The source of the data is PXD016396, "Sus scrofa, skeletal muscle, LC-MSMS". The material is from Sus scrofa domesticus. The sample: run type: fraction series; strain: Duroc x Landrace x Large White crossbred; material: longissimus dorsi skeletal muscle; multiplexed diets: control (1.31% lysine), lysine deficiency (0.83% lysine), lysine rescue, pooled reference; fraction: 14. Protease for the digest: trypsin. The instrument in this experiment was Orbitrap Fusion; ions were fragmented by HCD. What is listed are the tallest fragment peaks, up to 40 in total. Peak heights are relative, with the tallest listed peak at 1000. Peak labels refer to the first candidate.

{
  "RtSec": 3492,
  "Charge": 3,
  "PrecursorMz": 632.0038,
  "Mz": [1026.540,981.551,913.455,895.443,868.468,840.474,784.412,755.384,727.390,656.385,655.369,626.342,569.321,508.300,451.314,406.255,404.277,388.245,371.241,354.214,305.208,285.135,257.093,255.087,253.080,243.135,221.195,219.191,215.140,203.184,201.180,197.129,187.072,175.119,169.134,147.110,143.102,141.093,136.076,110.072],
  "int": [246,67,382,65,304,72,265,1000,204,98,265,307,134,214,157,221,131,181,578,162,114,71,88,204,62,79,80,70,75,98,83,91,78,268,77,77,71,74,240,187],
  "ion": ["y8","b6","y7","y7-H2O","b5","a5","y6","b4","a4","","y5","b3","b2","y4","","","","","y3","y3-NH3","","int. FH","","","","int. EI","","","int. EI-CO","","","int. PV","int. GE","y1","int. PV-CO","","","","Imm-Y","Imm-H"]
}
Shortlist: {"[iTRAQ8plex]-TYGEILEEFHPVR": "firm"}
Modifications: an iTRAQ 8-plex tag on the N-terminus
Elemental formula: C80[13C]7H132N21[15N]O25
Error: -2.3 ppm
Matched intensity: 75%
Backbone bonds with an ion: 10 of 12
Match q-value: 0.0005
Protein: NADH dehydrogenase [ubiquinone] 1 subunit C2 (NDUFC2, A0A4X1UCN9)
Location: 110-122
Taxon: Sus scrofa
Order taken from the database: T1-Y2, P11-V12